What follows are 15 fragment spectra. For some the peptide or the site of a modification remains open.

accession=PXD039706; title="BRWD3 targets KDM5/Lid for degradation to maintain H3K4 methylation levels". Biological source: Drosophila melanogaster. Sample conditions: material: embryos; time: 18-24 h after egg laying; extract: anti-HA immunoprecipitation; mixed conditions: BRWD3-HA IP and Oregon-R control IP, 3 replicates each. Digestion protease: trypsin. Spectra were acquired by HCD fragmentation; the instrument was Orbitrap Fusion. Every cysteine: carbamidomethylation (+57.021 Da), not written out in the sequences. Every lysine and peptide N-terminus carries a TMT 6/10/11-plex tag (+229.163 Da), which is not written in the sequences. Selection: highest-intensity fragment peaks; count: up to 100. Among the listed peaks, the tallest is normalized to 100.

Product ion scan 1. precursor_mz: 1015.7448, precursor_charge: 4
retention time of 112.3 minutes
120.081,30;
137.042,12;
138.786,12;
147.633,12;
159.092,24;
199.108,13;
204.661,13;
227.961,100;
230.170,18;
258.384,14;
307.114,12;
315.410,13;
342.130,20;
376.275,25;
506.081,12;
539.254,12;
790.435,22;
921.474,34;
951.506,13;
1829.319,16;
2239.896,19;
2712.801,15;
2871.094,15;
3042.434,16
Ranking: none found

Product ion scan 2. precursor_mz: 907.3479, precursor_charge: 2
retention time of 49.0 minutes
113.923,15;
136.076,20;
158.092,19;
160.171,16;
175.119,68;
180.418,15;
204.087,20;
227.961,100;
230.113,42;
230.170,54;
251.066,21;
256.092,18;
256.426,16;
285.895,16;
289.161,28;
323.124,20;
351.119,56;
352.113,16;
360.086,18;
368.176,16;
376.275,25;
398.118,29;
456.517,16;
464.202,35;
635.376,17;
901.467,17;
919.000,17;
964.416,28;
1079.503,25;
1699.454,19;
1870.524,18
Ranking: no peptide assigned

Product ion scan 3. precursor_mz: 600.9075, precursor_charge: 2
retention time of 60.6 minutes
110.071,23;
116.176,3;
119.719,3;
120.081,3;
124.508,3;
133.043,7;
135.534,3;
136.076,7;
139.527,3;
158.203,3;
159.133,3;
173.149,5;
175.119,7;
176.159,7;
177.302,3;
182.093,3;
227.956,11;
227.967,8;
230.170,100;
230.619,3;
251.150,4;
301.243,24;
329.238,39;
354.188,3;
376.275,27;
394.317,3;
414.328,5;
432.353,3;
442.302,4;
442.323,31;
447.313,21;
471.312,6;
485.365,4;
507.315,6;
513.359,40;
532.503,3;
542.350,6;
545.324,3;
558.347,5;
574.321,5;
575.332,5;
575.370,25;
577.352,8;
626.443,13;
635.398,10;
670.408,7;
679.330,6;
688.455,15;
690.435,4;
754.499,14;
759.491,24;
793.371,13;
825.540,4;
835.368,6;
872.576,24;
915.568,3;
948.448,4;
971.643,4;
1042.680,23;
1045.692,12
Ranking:
1) VLAIQAK, fairly confident
Precursor mass error: -0.2 ppm | Share of listed intensity explained: 61% | Bonds covered: 6 of 6
Annotation:
ion	m/z
cleaved tag	230.170
a1	301.243
b1	329.238
y1	376.275
a2	414.328
b2	442.323
y2	447.313
a3	485.365
b3	513.359
y3-NH3	558.347
y3	575.370
b4	626.443
y4	688.455
b5	754.499
y5	759.491
b6	825.540
y6	872.576

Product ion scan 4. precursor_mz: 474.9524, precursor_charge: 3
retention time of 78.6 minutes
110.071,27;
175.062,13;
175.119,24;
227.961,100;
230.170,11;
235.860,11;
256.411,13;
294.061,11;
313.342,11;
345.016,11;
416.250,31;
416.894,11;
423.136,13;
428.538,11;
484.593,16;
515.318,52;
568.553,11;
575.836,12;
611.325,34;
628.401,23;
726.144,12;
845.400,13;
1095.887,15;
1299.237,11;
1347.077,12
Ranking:
1) WVIALGELHR, fairly confident
Precursor mass error: +0.5 ppm | Share of listed intensity explained: 40% | Bonds covered: 5 of 9 | Protein's organism: Drosophila melanogaster
Annotation:
ion	m/z
imm(H)	110.071
y1	175.119
cleaved tag	230.170
b1	416.250
b2	515.318
y5	611.325
b3	628.401

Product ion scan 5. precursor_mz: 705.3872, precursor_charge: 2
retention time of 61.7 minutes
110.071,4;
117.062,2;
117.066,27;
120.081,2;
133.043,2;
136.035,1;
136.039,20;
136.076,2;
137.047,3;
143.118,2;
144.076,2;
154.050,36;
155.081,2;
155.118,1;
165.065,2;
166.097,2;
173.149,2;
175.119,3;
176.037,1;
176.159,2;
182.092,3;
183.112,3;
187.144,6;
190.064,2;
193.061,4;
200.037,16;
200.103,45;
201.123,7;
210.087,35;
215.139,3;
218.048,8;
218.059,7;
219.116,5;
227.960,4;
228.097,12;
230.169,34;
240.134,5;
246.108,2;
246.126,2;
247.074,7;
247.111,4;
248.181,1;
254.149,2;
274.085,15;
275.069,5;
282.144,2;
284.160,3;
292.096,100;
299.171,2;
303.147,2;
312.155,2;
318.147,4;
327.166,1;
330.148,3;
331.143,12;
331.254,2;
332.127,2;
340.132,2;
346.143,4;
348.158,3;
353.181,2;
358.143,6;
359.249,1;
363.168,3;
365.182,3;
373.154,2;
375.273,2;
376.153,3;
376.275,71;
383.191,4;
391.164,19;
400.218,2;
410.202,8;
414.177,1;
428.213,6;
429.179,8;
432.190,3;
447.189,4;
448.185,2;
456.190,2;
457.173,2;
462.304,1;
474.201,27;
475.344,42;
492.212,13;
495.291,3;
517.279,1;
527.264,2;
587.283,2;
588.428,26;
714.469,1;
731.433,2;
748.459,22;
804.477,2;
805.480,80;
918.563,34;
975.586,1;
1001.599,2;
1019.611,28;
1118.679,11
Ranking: unassigned

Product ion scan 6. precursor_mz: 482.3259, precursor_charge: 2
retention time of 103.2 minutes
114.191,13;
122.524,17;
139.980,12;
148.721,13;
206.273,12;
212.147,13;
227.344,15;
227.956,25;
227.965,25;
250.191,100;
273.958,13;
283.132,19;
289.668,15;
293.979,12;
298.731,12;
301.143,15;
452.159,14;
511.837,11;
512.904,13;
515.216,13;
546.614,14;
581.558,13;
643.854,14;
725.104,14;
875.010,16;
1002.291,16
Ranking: no peptide assigned

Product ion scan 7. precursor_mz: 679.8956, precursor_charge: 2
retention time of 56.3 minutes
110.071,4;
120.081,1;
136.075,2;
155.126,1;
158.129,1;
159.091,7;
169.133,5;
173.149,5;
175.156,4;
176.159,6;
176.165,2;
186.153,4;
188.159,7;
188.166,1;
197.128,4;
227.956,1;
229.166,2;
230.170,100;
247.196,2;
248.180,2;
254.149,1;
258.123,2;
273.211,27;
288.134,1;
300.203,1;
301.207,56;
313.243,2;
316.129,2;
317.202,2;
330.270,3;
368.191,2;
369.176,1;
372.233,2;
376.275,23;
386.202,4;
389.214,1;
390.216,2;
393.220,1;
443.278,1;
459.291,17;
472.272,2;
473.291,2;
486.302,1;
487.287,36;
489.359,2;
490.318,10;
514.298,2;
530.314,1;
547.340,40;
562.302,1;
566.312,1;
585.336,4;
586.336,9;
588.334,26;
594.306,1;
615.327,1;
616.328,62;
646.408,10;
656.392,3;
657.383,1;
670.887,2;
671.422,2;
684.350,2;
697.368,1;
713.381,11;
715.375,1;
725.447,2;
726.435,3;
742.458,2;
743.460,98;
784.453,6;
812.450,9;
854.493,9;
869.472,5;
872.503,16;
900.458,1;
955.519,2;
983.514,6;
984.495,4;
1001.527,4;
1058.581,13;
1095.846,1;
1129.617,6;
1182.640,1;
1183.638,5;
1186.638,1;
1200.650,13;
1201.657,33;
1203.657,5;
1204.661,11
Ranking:
1) SGNQPVGNK, tentative
2) SGNQPVNGK, doubtful
Annotation (first sequence):
ion	m/z
cleaved tag	230.170
int. PVG	254.149
b1	317.202
int. PVGN	368.191
y5++	372.233
y1	376.275
y2-NH3	473.291
y2	490.318
y3-NH3	530.314
y3	547.340
a4	588.334
b4	616.328
y4	646.408
parent-H2O++	670.887
b5	713.381
y5-NH3	726.435
y5	743.460
a6	784.453
b6	812.450
y6-NH3	854.493
b7	869.472
a8	955.519
b8	983.514

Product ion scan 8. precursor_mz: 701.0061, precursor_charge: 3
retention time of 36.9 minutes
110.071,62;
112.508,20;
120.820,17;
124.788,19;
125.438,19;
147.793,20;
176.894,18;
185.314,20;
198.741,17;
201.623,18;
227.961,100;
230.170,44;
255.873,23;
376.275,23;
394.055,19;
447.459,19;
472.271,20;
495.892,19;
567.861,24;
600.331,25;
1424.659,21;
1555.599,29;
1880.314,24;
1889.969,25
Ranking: not identified

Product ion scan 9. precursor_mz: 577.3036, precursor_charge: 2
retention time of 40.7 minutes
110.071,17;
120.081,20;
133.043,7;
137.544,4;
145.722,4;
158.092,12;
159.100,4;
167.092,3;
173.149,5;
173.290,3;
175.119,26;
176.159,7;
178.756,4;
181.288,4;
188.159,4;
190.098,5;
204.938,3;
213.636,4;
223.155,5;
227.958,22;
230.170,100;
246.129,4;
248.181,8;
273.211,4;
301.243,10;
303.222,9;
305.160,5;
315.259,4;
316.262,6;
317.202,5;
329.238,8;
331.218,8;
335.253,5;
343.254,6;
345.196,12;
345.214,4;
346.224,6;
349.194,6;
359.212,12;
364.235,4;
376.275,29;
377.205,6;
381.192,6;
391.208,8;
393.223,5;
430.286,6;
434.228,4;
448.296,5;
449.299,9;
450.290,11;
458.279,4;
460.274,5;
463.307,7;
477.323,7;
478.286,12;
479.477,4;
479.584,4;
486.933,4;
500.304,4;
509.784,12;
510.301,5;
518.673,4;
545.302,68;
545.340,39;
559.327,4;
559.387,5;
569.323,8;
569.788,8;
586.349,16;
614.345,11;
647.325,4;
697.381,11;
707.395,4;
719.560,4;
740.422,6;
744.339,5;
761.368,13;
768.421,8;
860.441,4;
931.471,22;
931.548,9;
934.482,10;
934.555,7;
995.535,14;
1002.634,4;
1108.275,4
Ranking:
1) VNGNM[+15.9949]AFR, leaning
Annotation:
ion	m/z
imm(F)	120.081
y1-NH3	158.092
y1	175.119
cleaved tag	230.170
a1	301.243
y2-NH3	305.160
b1	329.238
y3	393.223
b3	500.304
parent-CH4SO++	545.302
a4	586.349
b4	614.345
y6-CH4SO	647.325
b5-CH4SO	697.381
y7-CH4SO	761.368
b6-CH4SO	768.421

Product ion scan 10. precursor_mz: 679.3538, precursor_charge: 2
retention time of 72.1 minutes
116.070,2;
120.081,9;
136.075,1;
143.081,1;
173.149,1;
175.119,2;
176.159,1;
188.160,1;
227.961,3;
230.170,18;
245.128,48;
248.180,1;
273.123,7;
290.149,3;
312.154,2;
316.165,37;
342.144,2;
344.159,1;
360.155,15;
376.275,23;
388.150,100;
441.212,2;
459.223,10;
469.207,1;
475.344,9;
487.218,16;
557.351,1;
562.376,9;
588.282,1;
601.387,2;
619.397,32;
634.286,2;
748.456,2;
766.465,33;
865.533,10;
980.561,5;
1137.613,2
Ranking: no confident match

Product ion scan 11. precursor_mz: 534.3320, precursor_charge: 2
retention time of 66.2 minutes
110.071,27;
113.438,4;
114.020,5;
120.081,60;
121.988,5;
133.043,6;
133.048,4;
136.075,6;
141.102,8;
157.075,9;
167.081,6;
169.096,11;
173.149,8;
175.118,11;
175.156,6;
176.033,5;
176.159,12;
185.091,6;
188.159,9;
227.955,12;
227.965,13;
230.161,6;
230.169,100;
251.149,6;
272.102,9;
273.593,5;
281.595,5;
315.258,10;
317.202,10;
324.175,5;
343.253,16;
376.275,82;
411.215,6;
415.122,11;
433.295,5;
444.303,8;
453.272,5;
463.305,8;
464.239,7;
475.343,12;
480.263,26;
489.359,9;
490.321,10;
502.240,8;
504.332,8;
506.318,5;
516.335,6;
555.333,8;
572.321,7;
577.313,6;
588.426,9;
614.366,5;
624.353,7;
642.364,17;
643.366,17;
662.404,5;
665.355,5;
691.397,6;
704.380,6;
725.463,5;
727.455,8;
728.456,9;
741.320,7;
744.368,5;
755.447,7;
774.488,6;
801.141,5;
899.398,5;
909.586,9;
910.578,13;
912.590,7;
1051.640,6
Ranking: unassigned

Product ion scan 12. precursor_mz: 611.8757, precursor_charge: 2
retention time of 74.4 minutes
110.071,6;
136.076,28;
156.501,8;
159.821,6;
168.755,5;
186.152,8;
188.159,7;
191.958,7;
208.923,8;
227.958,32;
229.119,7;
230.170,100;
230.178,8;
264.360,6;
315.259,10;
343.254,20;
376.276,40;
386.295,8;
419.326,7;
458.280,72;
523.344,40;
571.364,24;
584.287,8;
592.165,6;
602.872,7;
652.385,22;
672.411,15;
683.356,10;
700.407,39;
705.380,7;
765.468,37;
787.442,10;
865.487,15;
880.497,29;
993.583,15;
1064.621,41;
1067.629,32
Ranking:
1) LDLLHQVR, doubtful
Annotation:
ion	m/z
imm(H)	110.071
cleaved tag	230.170
a1	315.259
b1	343.254
b2	458.280
b3	571.364
parent-H2O++	602.872
y5	652.385
y6	765.468
y7	880.497

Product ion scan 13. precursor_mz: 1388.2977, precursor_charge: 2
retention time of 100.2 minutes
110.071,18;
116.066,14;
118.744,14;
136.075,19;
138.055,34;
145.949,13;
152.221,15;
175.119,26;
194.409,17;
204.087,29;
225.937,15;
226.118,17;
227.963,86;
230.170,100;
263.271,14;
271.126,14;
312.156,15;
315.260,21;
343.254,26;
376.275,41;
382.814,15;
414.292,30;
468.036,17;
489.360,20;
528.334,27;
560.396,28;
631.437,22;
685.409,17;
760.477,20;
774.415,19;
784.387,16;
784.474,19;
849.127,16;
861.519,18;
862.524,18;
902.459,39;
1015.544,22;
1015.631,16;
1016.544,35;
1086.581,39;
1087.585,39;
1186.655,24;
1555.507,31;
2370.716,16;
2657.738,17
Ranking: unknown

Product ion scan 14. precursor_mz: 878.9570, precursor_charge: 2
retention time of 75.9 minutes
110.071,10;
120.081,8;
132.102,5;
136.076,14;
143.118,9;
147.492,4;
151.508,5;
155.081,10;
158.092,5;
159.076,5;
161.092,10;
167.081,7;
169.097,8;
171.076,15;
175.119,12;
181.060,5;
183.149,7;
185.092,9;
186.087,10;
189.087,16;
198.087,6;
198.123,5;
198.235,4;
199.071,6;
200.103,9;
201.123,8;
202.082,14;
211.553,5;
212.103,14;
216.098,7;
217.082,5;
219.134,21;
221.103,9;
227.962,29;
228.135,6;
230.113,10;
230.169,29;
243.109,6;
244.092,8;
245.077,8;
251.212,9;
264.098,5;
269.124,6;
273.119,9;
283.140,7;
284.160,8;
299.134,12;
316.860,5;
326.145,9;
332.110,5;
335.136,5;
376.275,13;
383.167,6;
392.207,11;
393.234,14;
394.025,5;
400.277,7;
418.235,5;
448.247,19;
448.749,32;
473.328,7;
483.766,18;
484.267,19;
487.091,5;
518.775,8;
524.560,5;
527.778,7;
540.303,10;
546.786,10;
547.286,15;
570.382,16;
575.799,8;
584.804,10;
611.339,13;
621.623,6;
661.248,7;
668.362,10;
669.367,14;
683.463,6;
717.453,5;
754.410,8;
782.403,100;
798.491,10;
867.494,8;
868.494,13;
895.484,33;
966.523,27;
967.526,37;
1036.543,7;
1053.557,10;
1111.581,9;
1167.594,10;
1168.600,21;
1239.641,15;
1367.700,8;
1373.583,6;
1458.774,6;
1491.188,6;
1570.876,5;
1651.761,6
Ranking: not identified

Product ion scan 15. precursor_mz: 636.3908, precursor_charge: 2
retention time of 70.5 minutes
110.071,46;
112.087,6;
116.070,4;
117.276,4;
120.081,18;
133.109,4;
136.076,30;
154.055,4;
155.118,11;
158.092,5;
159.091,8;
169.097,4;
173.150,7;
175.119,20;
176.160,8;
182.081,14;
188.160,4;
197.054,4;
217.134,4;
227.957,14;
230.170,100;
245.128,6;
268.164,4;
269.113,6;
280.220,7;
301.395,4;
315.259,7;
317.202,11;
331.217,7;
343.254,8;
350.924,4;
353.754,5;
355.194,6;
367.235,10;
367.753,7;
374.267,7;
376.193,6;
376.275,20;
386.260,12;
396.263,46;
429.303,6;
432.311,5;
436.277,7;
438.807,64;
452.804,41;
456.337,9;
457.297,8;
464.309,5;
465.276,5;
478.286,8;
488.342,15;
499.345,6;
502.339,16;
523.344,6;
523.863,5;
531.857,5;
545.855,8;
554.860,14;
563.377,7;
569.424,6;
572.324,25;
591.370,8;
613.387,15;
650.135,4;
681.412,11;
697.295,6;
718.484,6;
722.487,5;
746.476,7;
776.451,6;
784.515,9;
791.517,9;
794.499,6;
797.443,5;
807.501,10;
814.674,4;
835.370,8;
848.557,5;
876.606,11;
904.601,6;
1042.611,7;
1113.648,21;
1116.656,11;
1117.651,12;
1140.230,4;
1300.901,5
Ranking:
1) TFIGTFK, tentative
Annotation:
ion	m/z
imm(F)	120.081
cleaved tag	230.170
b1	331.217
y1	376.275
b2	478.286
y2	523.344
a3	563.377
b3	591.370
y4	681.412
y5	794.499